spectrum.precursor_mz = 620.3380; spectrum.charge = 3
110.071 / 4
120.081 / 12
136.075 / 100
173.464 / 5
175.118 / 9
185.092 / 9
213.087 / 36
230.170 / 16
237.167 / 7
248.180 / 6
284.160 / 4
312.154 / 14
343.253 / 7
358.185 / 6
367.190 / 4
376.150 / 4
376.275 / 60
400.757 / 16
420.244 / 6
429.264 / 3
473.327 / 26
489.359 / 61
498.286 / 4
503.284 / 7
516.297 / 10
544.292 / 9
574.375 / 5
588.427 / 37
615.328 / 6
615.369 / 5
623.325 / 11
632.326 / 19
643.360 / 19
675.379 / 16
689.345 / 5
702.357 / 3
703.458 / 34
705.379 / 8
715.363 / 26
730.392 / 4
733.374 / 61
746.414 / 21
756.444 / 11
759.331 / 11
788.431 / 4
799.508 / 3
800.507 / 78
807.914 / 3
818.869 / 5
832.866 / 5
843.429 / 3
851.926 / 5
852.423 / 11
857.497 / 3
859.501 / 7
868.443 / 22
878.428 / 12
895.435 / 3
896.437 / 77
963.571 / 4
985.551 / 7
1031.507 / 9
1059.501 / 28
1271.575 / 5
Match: [+229.1629]-LC[+57.0215]ETYYPDVLK[+229.1629]
Match probability: 99%
Modifications: a TMT 6/10/11-plex tag on the N-terminus, carbamidomethylation on C2 and a TMT 6/10/11-plex tag on K11; Chemical formula: C80[13C]8H137N15[15N]2O24S; Mass error: -1.6 ppm; Matched intensity: 72%; Organism: Chaetomium thermophilum; Neutral mass: 1857.992 Da; Residues the ladder does not order: none
Identified fragments:
136.075  Imm-Y
185.092  int. PD-CO
213.087  int. PD
230.170  whole tag
312.154  int. PDV
343.253  b1
376.150  int. YPD
376.275  y1
400.757  y5(2+)
489.359  y2
503.284  b2
588.427  y3
632.326  b3
703.458  y4
705.379  a4
715.363  b4-H2O
733.374  b4
800.507  y5
868.443  a5
878.428  b5-H2O
896.437  b5
963.571  y6
1031.507  a6
1059.501  b6
1271.575  b8

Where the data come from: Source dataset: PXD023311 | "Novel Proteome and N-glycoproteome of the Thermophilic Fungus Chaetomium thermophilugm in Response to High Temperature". The sample was taken from Thermochaetoides thermophila. Sample details: strain: CGMCC 3.17990; material: mycelium; medium: CCM medium; time: 3 days growth; temperature: 30, 50 and 55 °C mixed in one TMT set; fraction: 3. Digestion protease: trypsin. The instrument in this experiment was Q Exactive Plus; ions were fragmented by HCD.